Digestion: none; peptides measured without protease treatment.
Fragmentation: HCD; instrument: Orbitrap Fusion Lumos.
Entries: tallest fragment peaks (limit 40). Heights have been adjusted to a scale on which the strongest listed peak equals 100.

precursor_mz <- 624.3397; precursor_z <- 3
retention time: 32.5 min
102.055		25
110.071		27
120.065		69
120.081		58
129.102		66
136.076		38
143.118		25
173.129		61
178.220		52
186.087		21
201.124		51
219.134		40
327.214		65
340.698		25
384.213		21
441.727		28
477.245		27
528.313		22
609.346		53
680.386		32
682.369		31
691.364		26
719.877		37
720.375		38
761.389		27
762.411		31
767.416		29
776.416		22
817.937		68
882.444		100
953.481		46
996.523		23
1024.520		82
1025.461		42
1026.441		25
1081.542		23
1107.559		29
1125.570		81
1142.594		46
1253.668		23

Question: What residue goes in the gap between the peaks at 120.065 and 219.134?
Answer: The residue matching the gap of 99.069 is valine (V), residue mass 99.068.

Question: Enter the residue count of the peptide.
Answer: The peptide is 19 residues long.

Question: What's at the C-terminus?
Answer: Threonine, T.

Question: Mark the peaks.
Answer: b9 882.444, b11 1024.520, b12 1125.570, y1 120.065, b17-H2O^2+ 817.937, b3 327.214, b6 609.346, y2-H2O 201.124, b10 953.481, y2 219.134, b15^2+ iso1 720.375, b15^2+ 719.877, b7 680.386, b8 767.416, b12-H2O 1107.559, b9^2+ 441.727, b10^2+ 477.245, b14^2+ 691.364, a2 143.118, b7^2+ 340.698, y1-H2O 102.055, a11 996.523, b13 1253.668, b16^2+ 776.416, b8^2+ 384.213, internal-GQ 186.087

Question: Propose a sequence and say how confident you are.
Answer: AVRPGQASDAATKQGITVT - very strong, 99%

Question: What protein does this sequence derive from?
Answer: Predicted protein (LOC123411107, F2DNE8, Hordeum vulgare), residues 85 to 103 (not unique: other genes encoding it, 1).

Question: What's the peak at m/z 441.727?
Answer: The signal at m/z 441.727 is annotated b9^2+: the first 9 residues (AVRPGQASD), charge 2+.